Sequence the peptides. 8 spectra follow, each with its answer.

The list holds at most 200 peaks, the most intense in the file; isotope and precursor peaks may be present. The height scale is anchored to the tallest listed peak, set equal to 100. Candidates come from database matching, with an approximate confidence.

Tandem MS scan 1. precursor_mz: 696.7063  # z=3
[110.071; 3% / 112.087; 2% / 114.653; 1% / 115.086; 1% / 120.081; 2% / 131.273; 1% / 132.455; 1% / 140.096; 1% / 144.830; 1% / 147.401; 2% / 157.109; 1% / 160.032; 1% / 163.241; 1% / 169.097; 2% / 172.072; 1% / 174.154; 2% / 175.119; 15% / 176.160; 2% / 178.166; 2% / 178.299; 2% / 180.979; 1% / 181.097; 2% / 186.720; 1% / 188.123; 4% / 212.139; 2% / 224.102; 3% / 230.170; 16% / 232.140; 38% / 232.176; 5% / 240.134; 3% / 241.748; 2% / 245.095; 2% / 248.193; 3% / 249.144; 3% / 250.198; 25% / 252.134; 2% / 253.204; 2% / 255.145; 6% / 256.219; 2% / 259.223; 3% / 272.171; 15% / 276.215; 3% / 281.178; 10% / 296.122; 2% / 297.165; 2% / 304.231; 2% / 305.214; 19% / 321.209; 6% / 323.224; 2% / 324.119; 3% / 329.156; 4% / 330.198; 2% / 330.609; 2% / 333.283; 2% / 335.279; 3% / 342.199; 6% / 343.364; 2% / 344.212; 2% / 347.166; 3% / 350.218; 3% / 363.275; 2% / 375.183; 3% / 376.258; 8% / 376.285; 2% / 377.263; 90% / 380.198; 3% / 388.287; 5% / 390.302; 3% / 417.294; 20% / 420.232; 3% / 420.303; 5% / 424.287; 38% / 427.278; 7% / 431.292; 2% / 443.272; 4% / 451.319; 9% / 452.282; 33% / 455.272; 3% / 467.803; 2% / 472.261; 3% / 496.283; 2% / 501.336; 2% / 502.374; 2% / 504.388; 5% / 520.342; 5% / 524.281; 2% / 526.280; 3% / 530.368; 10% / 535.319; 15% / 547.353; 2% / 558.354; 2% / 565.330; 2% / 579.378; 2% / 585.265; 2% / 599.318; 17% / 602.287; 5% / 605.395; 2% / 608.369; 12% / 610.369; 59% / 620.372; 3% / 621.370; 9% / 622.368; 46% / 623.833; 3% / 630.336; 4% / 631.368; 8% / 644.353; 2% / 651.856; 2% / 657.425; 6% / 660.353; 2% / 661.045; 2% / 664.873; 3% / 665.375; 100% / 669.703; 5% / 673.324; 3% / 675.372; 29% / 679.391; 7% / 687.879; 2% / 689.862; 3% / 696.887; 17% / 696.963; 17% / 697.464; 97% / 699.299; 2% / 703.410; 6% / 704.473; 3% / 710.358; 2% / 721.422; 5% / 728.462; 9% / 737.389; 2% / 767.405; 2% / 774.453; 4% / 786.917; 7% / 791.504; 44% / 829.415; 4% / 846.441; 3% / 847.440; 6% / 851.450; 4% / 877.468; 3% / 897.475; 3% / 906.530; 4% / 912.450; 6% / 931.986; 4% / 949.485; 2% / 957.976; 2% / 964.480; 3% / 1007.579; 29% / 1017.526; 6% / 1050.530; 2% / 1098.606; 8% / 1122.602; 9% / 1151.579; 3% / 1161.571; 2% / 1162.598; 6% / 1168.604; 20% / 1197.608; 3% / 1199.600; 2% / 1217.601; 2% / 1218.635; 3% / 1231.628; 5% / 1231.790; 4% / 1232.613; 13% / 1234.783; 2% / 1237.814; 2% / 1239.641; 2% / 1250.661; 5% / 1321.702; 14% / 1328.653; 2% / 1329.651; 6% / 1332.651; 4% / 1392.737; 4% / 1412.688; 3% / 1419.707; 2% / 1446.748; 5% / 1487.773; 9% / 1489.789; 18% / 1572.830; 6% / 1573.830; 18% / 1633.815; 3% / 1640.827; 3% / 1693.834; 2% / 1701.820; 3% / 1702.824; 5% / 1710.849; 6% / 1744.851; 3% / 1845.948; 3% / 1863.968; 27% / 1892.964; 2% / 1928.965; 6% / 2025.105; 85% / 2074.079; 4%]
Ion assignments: 175.119 y_1, 272.171 y_2, 704.473 y_3, 791.504 y_4, 906.530 y_5, 1007.579 y_6, 1122.602 y_7, 1250.661 y_8, 1321.702 y_9, 1392.737 y_10, 1489.789 y_11, 452.282 b_1, 599.318 b_2, 767.405 b_4, 157.109 y_1-H2O, 255.145 y_2-NH3, 1572.830 y_12-CH4SO, 535.319 b_2-CH4SO, 703.410 b_4-CH4SO, 1017.526 b_7-CH4SO, 424.287 a_1, 675.372 p-CH4SO^3+, 240.134 int. PAA, 112.087 imm. R-NH3, 120.081 imm. F, 305.214 intact tag
Candidates, best first:
1. [TMTpro]-FM[Oxidation]PAAQDTDSK[TMTpro]PR (confidence 99%)
Precursor mass error: +0.2 ppm
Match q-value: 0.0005
From protein: FYN-binding protein 1 (Fyb1, O35601)
Residues the ladder does not order: none

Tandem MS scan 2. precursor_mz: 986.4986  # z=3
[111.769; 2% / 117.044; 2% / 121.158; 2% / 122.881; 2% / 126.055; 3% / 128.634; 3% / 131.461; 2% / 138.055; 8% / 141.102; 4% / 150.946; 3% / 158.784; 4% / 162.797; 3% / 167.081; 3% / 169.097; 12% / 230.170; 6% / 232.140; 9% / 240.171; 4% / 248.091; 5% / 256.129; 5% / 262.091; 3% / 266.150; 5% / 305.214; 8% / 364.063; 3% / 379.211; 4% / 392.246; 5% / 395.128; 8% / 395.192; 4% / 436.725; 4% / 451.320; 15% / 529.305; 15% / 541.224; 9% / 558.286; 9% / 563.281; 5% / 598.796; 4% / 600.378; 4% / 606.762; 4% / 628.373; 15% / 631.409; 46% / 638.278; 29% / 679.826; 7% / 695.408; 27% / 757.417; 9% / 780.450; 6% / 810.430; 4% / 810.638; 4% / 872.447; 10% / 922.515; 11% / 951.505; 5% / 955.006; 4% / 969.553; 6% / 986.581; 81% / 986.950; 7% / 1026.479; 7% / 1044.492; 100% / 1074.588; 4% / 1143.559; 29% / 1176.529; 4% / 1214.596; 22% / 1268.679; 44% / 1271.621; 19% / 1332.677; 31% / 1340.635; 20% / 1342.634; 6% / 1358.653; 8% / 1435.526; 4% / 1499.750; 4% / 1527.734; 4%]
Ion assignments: 451.320 y_1, 695.408 y_3, 810.430 y_4, 1332.677 y_9, 392.246 b_1, 529.305 b_2, 628.373 b_3, 757.417 b_4, 379.211 b_4^2+, 872.447 b_5, 436.725 b_5^2+, 1044.492 b_7, 1143.559 b_8, 1214.596 b_9, 1271.621 b_10, 1358.653 b_11, 679.826 b_11^2+, 631.409 y_3-CH4SO, 1268.679 y_9-CH4SO, 1026.479 b_7-H2O, 563.281 b_8-H2O^2+, 598.796 b_9-H2O^2+, 1340.635 b_11-H2O, 600.378 a_3, 141.102 int. PA-CO, 169.097 int. PA, 256.129 int. SPA, 266.150 int. PPA, 395.192 int. PPAE, 541.224 int. PAEQD, 638.278 int. PPAEQD, 305.214 intact tag
Candidates, best first:
1. [TMTpro]-SHVEDGDVAGSPAVPPAEQDPM[Oxidation]K[TMTpro] (confidence 99%)
Precursor mass error: +0.2 ppm
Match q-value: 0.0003
From protein: Ribosome-binding protein 1 (Rrbp1, Q99PL5)
Residues the ladder does not order: G6-D7, P12-V14, P15-Q19, P21-M22

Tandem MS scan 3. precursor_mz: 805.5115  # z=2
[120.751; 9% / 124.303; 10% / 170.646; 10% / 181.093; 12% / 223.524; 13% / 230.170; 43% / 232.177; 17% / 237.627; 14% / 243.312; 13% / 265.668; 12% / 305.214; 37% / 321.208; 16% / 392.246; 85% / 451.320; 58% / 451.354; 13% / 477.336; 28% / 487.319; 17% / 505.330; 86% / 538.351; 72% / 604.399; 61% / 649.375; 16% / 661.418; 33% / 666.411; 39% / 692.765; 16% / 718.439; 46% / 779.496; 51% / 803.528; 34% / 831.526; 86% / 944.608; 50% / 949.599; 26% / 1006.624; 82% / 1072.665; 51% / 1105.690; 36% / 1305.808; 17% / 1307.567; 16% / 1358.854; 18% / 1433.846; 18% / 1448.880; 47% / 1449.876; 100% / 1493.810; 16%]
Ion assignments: 451.320 y_1, 538.351 y_2, 666.411 y_3, 779.496 y_4, 949.599 y_6, 1006.624 y_7, 1105.690 y_8, 392.246 b_1, 505.330 b_2, 604.399 b_3, 661.418 b_4, 718.439 b_5, 831.526 b_6, 944.608 b_7, 1072.665 b_8, 487.319 b_2-H2O, 477.336 a_2, 803.528 a_6, 305.214 intact tag
Candidates, best first:
1. [TMTpro]-SIVGGLLQSK[TMTpro] (confidence 99%)
Precursor mass error: +1.5 ppm
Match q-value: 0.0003
From protein: Nuclear pore complex protein Nup98-Nup96 (Nup98, Q6PFD9)
Residues the ladder does not order: none

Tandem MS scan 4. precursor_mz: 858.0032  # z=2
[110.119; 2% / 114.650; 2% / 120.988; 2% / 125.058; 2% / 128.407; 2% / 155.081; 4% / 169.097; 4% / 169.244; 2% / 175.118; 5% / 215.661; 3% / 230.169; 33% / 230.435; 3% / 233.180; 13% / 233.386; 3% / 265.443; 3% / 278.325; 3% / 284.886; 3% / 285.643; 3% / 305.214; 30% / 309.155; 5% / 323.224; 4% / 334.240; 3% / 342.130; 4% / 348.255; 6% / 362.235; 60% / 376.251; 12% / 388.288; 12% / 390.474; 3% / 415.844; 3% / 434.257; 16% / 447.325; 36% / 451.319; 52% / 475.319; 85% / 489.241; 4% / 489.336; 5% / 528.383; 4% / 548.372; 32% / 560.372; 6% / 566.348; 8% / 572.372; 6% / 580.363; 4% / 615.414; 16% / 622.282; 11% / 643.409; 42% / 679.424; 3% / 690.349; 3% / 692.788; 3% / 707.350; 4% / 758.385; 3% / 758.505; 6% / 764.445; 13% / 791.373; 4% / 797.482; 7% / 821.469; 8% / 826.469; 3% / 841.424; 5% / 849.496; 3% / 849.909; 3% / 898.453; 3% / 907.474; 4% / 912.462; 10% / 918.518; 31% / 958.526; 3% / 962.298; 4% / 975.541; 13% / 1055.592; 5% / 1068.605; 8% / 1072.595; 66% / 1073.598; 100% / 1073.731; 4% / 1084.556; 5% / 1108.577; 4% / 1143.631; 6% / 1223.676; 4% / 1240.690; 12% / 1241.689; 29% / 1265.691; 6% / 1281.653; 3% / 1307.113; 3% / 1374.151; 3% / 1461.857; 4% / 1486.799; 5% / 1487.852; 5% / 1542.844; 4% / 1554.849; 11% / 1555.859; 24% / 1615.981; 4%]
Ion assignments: 451.319 y_1, 566.348 y_2, 764.445 y_4, 821.469 y_5, 918.518 y_6, 975.541 y_7, 1072.595 y_8, 1143.631 y_9, 1240.690 y_10, 362.235 b_1, 475.319 b_2, 572.372 b_3, 643.409 b_4, 797.482 b_6, 334.240 a_1, 447.325 a_2, 615.414 a_4, 155.081 int. PG, 169.097 int. PA, 309.155 int. PGPG, 305.214 intact tag
Candidates, best first:
1. [TMTpro]-GLPAPGPGPTDK[TMTpro] (confidence 99%)
Precursor mass error: +0.5 ppm
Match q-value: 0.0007
From protein: Actin nucleation-promoting factor WAS (Was, P70315)
Residues the ladder does not order: P9-T10

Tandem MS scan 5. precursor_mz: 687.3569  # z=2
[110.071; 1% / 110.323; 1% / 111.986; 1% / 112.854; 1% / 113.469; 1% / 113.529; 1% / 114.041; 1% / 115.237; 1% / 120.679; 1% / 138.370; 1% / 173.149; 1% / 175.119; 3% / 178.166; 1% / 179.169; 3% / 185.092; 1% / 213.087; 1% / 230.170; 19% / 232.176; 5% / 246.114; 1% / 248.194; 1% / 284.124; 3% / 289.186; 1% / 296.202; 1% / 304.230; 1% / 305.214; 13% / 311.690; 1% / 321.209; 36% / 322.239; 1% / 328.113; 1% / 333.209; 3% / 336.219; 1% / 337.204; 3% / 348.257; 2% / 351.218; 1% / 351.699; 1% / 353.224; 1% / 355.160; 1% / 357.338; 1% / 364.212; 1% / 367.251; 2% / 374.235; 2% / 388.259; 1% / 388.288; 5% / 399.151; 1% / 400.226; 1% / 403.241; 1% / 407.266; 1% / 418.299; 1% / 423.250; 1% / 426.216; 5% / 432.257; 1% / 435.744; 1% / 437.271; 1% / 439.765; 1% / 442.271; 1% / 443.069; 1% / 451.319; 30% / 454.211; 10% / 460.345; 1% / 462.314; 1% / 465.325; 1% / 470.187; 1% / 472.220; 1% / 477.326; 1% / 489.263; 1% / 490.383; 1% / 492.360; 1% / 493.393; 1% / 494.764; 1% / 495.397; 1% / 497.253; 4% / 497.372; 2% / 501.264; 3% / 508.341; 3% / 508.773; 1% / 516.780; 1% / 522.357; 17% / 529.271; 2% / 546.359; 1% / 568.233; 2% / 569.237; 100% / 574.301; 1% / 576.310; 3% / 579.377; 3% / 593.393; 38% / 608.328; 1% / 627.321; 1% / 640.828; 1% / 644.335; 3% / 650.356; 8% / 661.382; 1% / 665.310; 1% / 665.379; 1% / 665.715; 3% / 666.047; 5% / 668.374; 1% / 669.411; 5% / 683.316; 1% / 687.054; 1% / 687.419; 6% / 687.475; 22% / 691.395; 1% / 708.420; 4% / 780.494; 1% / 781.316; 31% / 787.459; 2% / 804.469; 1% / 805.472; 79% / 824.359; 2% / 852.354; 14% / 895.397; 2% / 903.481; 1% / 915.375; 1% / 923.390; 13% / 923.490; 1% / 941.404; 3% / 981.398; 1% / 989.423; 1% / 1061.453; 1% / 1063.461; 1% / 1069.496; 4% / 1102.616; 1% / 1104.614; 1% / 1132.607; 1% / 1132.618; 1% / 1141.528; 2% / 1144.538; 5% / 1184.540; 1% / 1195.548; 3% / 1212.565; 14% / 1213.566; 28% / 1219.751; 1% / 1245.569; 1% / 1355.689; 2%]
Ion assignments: 451.319 y_1, 522.357 y_2, 593.393 y_3, 708.420 y_4, 805.472 y_5, 403.241 y_5^2+, 454.211 b_1, 569.237 b_2, 781.316 b_4, 852.354 b_5, 923.390 b_6, 691.395 y_4-NH3, 787.459 y_5-H2O, 903.481 y_6-NH3, 426.216 a_1, 824.359 a_5, 895.397 a_6, 185.092 int. DP-CO, 213.087 int. DP, 284.124 int. PDA, 328.113 int. DPD, 355.160 int. PDAA, 399.151 int. DPDA, 305.214 intact tag
Candidates, best first:
1. [+304.2071]-C[+45.9877]DPDAAK[+304.2071] (confidence 90%)
From protein: Inorganic pyrophosphatase (Ppa1, Q9D819)

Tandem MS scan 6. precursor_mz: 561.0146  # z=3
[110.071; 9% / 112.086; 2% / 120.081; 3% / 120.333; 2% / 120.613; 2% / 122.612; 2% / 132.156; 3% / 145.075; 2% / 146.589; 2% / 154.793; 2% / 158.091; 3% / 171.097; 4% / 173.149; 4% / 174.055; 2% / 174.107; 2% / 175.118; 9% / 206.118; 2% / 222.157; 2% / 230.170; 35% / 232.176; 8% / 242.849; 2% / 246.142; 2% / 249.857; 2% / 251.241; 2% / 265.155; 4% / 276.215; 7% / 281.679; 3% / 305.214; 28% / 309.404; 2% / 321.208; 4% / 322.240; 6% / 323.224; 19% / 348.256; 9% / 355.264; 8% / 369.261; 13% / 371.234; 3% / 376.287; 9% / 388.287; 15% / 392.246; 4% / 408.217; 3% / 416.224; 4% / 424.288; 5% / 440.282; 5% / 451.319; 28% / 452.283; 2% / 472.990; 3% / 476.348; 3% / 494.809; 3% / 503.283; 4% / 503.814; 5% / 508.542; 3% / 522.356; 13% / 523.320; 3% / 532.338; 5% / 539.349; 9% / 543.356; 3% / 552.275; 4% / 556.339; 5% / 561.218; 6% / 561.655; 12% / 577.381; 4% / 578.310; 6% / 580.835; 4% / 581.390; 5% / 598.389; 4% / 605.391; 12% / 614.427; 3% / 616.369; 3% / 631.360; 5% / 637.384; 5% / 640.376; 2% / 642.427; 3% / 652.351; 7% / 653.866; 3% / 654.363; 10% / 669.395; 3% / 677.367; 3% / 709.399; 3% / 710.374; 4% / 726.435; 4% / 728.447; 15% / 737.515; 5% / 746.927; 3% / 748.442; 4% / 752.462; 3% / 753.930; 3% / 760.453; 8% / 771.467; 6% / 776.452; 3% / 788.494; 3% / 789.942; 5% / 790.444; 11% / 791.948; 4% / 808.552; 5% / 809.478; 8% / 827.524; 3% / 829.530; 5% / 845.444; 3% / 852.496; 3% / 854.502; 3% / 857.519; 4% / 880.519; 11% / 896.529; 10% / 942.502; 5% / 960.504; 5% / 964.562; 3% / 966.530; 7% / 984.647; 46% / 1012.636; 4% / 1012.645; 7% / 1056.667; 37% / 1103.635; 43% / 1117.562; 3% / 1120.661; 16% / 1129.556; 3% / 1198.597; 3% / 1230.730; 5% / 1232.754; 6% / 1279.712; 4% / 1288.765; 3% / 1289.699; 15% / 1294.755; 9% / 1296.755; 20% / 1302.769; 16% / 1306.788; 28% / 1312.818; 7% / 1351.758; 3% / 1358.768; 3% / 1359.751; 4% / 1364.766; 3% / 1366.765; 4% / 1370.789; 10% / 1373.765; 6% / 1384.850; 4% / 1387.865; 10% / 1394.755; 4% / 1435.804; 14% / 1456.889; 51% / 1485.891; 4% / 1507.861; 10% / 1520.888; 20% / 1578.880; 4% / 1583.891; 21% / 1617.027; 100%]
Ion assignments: 451.319 y_1, 522.356 y_2, 669.395 y_3, 737.515 b_1, 369.261 b_1^2+, 808.552 b_2, 1012.645 b_4, 605.391 y_3-CH4SO, 752.462 y_4-CH4SO, 809.478 y_5-CH4SO, 880.519 y_6-CH4SO, 424.288 b_3-H2O^2+, 984.647 a_4, 120.081 imm. F, 305.214 intact tag
Candidates, best first:
1. [TMTpro]-K[TMTpro]AGFM[Oxidation]AK[TMTpro] (confidence 90%)
Precursor mass error: +0.3 ppm
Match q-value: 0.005
From protein: AFG1-like ATPase (Afg1l, Q3V384)
Residues the ladder does not order: G3-F4

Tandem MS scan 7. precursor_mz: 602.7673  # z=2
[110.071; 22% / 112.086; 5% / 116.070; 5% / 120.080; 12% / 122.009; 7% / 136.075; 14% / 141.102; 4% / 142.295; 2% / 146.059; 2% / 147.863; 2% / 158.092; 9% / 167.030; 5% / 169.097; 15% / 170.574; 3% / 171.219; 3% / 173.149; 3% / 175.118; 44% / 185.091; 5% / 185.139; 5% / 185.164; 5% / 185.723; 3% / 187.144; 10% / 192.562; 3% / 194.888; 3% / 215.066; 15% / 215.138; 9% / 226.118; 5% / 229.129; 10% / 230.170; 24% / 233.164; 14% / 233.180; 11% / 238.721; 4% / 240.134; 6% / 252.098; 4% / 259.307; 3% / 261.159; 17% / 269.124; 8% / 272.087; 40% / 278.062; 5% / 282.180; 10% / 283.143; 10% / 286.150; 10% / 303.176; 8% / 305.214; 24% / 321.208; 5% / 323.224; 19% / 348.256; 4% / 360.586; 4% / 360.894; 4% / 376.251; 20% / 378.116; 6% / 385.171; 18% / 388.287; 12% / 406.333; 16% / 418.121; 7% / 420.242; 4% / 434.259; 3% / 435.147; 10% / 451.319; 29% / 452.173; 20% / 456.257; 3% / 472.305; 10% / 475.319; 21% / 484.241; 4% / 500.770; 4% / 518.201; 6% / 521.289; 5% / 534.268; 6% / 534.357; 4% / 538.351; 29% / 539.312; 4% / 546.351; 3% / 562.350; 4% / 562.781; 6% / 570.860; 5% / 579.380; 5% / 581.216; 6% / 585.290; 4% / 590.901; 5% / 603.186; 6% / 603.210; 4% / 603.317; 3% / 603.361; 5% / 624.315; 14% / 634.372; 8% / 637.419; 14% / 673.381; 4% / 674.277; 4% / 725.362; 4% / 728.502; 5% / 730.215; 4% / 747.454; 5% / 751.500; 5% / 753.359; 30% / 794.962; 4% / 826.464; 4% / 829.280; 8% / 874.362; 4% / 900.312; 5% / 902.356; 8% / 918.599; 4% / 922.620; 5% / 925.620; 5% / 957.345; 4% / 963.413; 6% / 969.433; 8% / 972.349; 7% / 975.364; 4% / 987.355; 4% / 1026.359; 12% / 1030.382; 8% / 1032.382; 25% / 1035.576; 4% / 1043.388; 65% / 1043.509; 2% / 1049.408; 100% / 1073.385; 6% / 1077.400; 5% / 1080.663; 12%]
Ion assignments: 175.118 y_1, 303.176 y_2, 452.173 y_3, 581.216 y_4, 730.215 y_5, 829.280 y_6, 376.251 b_1, 475.319 b_2, 624.315 b_3, 753.359 b_4, 902.356 b_5, 158.092 y_1-NH3, 286.150 y_2-NH3, 435.147 y_3-NH3, 348.256 a_1, 725.362 a_4, 874.362 a_5, 112.086 imm. R-NH3, 305.214 intact tag
Candidates, best first:
1. [+304.2071]-AVC[+45.9877]EC[+45.9877]QR (confidence 90%)
From protein: Agrin (Agrn, A2ASQ1)

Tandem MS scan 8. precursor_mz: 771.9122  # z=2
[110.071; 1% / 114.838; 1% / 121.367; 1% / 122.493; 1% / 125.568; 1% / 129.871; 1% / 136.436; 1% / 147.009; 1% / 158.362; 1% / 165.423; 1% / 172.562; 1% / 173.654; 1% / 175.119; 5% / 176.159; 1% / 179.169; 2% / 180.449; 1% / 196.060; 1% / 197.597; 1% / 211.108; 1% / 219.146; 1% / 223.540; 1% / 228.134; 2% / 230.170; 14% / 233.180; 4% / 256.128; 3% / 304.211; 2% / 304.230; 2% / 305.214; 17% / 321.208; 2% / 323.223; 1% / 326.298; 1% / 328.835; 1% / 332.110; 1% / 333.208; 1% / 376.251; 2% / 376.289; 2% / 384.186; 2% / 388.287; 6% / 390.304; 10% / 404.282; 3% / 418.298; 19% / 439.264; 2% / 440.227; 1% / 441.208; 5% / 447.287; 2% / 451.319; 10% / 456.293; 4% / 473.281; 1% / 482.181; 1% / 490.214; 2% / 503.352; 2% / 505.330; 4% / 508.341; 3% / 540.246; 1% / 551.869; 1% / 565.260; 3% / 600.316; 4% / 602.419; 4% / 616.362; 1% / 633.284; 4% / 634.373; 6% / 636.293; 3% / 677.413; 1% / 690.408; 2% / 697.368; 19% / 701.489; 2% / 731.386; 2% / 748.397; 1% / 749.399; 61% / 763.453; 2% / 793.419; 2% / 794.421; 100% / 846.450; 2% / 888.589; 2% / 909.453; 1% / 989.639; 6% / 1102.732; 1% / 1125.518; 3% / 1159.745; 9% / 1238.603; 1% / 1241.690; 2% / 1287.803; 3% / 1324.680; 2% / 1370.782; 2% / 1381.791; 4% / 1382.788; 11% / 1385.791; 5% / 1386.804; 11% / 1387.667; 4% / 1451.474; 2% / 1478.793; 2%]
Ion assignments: 451.319 y_1, 600.316 y_2, 697.368 y_3, 794.421 y_4, 909.453 y_5, 1125.518 y_7, 418.298 b_1, 505.330 b_2, 634.373 b_3, 749.399 b_4, 846.450 b_5, 616.362 b_3-H2O, 731.386 b_4-H2O, 390.304 a_1, 332.110 int. SED, 305.214 intact tag
Candidates, best first:
1. [+304.2071]-ISEDPPC[+45.9877]K[+304.2071] (confidence 90%)
From protein: Growth arrest-specific protein 2 (Gas2, P11862)

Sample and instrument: The biological material was derived from Mus musculus. Enzyme used for proteolysis: trypsin. The mass spectrometer was Orbitrap Fusion Lumos.